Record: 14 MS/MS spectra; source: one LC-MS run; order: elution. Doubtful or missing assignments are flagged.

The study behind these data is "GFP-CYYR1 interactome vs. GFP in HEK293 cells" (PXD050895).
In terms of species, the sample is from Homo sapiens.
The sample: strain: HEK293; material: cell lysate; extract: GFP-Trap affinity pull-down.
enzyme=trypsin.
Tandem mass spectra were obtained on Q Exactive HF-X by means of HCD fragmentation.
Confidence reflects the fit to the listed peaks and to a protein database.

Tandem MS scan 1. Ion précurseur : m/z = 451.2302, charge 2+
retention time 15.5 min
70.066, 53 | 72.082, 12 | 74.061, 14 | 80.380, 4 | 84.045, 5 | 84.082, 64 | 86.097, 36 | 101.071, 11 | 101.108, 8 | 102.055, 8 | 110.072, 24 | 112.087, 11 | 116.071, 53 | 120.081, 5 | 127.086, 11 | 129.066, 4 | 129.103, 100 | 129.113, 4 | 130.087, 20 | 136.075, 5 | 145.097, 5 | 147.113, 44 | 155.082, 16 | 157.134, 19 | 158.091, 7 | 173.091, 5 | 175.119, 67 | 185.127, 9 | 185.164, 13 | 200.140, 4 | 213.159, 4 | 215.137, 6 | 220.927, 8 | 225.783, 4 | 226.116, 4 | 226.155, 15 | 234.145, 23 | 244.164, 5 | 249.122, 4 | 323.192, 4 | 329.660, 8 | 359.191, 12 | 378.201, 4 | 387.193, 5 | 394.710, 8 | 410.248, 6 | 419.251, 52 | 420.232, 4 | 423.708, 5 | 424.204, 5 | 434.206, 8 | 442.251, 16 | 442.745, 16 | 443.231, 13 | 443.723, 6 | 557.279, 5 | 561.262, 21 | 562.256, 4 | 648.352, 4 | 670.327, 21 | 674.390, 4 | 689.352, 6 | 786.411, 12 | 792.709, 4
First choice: no reliable match
Neutral mass: 900.446 Da

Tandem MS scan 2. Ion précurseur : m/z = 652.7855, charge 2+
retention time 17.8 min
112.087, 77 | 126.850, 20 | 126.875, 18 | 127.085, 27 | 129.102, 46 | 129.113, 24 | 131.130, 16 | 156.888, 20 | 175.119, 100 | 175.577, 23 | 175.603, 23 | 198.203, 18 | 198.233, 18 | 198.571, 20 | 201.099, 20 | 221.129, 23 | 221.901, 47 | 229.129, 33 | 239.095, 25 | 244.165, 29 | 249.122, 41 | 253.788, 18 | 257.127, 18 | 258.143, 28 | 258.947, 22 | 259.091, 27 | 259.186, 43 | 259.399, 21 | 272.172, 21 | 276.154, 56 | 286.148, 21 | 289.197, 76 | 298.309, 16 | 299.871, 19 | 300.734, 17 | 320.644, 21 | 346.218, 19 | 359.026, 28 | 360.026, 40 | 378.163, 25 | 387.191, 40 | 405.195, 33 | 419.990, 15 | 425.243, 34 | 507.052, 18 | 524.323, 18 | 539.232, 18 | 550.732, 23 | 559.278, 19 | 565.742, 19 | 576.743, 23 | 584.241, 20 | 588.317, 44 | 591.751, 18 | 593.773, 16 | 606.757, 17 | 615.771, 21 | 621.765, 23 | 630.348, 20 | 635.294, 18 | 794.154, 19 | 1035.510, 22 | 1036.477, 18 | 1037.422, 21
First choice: no confident match
Neutral mass: 1303.556 Da

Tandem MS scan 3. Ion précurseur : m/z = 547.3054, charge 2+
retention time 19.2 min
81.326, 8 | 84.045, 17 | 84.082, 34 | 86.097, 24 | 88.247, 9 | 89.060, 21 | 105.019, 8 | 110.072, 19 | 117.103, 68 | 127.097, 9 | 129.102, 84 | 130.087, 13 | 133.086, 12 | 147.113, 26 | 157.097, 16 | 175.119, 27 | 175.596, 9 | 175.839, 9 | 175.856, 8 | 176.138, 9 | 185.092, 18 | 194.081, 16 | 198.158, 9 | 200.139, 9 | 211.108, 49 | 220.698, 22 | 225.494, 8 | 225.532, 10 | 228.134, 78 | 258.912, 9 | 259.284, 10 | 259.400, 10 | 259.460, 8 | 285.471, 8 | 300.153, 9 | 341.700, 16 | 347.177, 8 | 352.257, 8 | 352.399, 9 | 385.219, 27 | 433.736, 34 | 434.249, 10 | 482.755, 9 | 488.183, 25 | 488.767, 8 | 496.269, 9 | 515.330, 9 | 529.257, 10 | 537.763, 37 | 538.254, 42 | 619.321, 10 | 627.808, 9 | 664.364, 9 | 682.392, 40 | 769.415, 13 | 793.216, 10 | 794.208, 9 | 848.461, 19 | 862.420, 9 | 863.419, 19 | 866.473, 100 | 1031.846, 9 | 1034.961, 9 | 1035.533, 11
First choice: VQPSPTVHTK
Chance of being right: 75%
Neutral mass: 1092.596 Da
Fragment ions: Q-NH3 immonium at 84.045, K-NH3 immonium at 84.082, H immonium at 110.072, y1-H2O at 129.102, y1-NH3 at 130.087, y1 at 147.113, a2 at 200.139, b2-NH3 at 211.108, b2 at 228.134, y6++ at 341.700, y3 at 385.219, y8++ at 433.736, y9-H2O++ at 488.767, internal-PSPTVH at 619.321, y6 at 682.392, y7 at 769.415, y8-H2O at 848.461, y8 at 866.473

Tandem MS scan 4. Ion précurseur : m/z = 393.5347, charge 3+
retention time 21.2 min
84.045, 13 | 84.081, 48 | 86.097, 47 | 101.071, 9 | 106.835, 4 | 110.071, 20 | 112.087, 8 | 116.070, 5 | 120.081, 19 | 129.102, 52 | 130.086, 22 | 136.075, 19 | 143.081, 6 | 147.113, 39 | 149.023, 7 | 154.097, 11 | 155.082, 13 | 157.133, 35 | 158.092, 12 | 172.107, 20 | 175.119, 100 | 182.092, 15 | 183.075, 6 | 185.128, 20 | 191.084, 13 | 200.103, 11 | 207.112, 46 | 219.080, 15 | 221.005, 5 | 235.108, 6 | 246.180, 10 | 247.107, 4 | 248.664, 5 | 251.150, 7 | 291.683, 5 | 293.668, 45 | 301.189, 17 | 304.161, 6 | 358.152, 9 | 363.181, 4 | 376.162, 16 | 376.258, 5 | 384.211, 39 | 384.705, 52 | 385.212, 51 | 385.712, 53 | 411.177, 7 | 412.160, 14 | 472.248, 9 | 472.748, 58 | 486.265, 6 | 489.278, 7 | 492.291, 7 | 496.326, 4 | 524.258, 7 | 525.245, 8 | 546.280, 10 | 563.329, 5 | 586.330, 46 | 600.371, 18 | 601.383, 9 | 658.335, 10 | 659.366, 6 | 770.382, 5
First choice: SFSSQRPVDR
Chance of being right: 75%
Neutral mass: 1177.582 Da
Fragment ions: Q-NH3 immonium at 84.045, Q immonium at 101.071, R-NH3 immonium at 112.087, F immonium at 120.081, y1-NH3 at 158.092, y1 at 175.119, a2 at 207.112, b2 at 235.108, y6++ at 385.712, y8++ at 472.748, y4 at 486.265, y9++ at 546.280

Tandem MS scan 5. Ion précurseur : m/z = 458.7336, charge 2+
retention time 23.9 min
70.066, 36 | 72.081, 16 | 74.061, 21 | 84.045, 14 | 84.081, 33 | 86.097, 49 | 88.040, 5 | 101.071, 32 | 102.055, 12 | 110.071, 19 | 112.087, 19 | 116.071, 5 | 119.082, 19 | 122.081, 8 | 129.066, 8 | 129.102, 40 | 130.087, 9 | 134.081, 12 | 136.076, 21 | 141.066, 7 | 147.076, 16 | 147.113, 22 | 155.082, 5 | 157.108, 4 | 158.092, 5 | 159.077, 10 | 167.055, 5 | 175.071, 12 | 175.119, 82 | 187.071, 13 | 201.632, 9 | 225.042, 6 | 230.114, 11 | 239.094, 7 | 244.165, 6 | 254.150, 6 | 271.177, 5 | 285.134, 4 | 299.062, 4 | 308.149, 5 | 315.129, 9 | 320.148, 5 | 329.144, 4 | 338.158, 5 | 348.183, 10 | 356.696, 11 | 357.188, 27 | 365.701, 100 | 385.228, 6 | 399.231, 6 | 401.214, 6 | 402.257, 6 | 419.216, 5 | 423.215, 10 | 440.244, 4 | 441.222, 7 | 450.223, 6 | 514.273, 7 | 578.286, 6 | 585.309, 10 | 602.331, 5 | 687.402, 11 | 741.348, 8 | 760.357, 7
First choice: not identified
Neutral mass: 915.453 Da

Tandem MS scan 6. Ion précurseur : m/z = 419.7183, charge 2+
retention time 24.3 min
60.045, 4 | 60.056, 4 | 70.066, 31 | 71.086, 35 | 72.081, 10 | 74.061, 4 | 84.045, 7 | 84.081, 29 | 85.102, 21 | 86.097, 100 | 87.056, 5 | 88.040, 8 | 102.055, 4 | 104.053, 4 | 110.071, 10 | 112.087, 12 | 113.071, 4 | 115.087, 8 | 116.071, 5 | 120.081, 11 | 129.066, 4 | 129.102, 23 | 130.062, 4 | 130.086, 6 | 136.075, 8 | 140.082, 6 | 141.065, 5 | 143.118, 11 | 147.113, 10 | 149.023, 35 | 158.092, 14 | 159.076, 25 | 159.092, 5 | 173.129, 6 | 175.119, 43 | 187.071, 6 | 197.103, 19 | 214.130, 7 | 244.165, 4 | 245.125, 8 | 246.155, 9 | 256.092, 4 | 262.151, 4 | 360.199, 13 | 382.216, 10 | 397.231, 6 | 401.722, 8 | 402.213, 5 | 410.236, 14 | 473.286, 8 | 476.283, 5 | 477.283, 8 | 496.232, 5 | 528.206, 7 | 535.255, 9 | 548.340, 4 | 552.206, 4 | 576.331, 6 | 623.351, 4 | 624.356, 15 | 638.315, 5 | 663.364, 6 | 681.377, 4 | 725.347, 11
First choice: ISSQFEK
Chance of being right: 50%
Neutral mass: 837.422 Da
Fragment ions: S immonium at 60.045, E-H2O immonium at 84.045, K-NH3 immonium at 84.081, L/I immonium at 86.097, E immonium at 102.055, F immonium at 120.081, y1-H2O at 129.102, y1-NH3 at 130.086, y1 at 147.113, a2 at 173.129, y5 at 638.315, y6 at 725.347

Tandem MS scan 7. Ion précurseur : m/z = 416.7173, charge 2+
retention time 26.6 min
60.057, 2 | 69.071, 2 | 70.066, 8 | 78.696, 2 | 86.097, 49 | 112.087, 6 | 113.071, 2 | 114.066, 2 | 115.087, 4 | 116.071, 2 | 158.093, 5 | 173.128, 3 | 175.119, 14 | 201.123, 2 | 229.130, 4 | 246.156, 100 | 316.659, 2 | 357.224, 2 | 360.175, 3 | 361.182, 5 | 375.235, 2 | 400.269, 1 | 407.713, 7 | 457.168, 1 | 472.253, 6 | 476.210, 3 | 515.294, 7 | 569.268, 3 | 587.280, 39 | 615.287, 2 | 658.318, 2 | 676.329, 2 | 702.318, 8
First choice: no confident match
Neutral mass: 831.420 Da

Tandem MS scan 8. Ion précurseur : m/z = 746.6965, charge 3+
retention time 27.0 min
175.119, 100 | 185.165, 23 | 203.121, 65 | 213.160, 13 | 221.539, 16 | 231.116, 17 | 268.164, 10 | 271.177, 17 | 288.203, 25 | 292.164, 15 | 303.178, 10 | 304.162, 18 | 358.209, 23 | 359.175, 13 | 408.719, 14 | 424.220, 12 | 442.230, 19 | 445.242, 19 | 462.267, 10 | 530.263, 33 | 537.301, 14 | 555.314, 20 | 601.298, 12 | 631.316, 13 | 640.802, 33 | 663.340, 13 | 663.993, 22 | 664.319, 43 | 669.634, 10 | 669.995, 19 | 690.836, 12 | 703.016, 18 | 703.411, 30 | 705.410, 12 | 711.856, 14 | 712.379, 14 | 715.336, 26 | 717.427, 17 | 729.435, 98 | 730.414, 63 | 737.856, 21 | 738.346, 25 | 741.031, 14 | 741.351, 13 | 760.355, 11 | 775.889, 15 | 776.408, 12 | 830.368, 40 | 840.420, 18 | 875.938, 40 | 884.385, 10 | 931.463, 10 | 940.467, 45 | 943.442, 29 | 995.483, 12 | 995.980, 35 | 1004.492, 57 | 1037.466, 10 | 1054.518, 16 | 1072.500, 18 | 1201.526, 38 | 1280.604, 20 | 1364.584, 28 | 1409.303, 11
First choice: none found
Neutral mass: 2237.068 Da

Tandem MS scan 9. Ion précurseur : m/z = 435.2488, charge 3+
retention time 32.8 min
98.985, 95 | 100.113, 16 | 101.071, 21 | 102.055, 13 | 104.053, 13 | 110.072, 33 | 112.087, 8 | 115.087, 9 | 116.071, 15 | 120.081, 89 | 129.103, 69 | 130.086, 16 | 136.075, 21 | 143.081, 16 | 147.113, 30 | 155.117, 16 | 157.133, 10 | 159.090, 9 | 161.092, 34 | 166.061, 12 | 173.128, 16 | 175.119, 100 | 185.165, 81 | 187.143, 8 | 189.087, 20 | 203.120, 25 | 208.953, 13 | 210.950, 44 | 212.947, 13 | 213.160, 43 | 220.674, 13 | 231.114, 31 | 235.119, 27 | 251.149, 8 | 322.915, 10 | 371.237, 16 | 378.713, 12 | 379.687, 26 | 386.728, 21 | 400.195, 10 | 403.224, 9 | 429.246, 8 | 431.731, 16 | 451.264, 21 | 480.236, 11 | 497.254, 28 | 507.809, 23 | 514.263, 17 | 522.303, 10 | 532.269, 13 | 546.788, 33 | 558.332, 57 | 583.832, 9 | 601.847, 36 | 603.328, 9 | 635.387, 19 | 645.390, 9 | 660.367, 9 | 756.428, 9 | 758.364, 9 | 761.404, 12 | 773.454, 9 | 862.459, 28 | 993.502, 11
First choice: TSTLQTVRIER
Chance of being right: 95%
Elemental formula: C54H98N18O19 | Calculated monoisotopic mass: 1302.7256 Da | Mass error: -0.8 ppm | Matched intensity: 24% | Bond coverage: 5 of 10 | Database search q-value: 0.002 | Neutral mass: 1302.725 Da
Fragment ions: Q immonium at 101.071, E immonium at 102.055, R-NH3 immonium at 112.087, a2 at 161.092, y1 at 175.119, b2 at 189.087, b4 at 403.224, parent-H2O+++ at 429.246, y7++ at 451.264, y8++ at 507.809, y9++ at 558.332, y10++ at 601.847, y6-NH3 at 756.428
Further peaks fit a co-eluting peptide: VIVMTTKEVER (3+, m/z 435.58): b2 at 213.160, y4 at 532.269, y5 at 660.367, b7 at 773.454, y7 at 862.459, y8 at 993.502

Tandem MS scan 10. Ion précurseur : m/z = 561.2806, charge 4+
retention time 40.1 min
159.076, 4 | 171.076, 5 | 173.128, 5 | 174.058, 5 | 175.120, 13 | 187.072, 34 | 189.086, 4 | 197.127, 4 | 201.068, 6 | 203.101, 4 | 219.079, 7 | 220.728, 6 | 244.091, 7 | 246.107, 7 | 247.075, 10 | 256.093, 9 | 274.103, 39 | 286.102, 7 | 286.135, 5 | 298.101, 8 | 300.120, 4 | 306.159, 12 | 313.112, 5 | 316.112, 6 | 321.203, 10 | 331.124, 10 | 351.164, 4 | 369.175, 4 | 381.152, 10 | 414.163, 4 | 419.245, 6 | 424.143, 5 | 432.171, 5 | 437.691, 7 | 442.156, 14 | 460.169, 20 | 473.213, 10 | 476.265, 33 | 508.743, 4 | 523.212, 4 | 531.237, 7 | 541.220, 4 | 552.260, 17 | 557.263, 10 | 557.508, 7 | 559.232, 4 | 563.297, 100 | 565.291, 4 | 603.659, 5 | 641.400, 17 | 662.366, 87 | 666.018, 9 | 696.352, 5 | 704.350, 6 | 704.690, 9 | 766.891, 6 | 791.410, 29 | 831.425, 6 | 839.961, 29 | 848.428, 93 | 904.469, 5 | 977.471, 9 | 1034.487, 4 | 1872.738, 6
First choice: unidentified
Neutral mass: 2241.093 Da
Some peaks fit a peptide that may have been co-isolated: SGEGEVSGLMR (2+, m/z 561.27): y1 at 175.120, b3 at 274.103, y2 at 306.159, b4 at 331.124, y3 at 419.245, b5 at 460.169, y4 at 476.265, b6 at 559.232, y5 at 563.297, y6 at 662.366, y7 at 791.410, y8 at 848.428, y9 at 977.471, y10 at 1034.487

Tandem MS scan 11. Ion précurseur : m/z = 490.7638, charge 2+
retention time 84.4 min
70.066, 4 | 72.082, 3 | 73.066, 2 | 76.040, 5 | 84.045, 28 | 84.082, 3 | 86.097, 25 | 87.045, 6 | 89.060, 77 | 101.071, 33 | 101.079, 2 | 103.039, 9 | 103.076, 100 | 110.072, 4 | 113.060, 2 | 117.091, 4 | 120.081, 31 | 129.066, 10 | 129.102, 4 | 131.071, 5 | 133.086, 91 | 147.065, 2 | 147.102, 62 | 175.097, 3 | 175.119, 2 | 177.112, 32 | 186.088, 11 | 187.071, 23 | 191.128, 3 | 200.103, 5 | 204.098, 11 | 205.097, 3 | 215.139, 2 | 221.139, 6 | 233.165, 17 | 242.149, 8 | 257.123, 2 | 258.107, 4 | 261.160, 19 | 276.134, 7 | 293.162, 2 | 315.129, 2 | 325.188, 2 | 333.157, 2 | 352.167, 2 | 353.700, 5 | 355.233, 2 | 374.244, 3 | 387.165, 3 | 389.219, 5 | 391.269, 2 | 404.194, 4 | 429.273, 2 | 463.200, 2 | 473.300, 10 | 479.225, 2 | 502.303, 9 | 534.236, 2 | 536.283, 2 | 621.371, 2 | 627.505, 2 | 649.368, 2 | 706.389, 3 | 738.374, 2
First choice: unidentified
Neutral mass: 979.513 Da

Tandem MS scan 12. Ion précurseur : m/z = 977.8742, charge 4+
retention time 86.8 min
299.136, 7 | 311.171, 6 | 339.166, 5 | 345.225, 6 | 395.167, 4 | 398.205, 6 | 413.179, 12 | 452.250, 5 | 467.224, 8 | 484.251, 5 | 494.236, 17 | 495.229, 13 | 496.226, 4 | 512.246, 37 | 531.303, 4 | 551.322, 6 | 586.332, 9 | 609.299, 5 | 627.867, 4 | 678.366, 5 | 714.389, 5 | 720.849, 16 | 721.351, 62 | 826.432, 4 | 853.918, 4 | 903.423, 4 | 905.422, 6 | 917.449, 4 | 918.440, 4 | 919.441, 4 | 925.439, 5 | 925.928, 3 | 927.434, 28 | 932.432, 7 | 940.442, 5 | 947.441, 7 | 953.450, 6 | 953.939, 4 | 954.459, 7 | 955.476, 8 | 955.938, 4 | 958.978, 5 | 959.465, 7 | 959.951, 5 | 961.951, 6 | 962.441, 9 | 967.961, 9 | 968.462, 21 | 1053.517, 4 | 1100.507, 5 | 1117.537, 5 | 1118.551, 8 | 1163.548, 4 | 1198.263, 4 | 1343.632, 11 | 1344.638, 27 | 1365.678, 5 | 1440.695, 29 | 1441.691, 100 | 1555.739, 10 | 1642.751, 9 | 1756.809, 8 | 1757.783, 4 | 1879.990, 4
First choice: unassigned
Neutral mass: 3907.468 Da
Some peaks fit a peptide that may have been co-isolated: VPNSNPPEYEFFWGLR (2+, m/z 976.47): b3 at 311.171, y3 at 345.225, b4 at 398.205, b5 at 512.246, y4 at 531.303, b6 at 609.299, y11 at 1440.695

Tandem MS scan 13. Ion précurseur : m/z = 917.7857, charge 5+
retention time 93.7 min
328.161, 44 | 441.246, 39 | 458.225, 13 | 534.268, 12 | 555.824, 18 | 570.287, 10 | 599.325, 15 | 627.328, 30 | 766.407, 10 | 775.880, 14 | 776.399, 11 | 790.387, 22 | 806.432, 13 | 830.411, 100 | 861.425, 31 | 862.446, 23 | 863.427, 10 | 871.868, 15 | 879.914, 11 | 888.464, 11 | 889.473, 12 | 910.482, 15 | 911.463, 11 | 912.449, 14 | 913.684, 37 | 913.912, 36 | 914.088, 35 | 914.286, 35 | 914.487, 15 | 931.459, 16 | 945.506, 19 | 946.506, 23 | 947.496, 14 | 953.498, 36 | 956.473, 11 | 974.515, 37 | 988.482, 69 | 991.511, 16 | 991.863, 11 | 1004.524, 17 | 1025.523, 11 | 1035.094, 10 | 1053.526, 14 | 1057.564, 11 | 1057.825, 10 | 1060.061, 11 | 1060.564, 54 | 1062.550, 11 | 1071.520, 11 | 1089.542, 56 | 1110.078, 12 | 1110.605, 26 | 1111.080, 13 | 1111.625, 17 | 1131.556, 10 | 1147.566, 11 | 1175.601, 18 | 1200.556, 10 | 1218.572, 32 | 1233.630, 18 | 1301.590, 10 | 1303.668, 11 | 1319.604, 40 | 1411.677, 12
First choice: none found
Neutral mass: 4583.892 Da
Some peaks fit a peptide that may have been co-isolated: AQQLWYAIIESQTETGTPYM[Oxidation]LYK (3+, m/z 917.45): b3 at 328.161, b4 at 441.246, b5 at 627.328, b6 at 790.387, y6 at 830.411, b7 at 861.425, y7 at 931.459, b8 at 974.515, y8 at 988.482, y10 at 1218.572, b11 at 1303.668

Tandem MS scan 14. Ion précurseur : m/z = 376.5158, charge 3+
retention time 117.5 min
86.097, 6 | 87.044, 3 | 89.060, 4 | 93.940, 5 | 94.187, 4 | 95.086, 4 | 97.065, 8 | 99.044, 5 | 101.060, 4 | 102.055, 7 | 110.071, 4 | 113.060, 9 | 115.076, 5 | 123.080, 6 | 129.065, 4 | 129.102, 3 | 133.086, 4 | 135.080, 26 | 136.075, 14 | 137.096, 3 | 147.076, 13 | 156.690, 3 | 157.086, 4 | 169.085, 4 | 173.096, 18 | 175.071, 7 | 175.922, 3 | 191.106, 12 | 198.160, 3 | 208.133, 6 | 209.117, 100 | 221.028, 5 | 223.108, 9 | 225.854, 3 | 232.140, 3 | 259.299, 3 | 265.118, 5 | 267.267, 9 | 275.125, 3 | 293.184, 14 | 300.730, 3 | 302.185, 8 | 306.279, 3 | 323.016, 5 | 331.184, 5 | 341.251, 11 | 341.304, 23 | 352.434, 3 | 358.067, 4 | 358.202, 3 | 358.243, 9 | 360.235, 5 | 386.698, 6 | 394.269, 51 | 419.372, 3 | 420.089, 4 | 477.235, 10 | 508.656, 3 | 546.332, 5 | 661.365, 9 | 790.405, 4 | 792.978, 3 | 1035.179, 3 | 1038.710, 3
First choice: not identified
Neutral mass: 1126.526 Da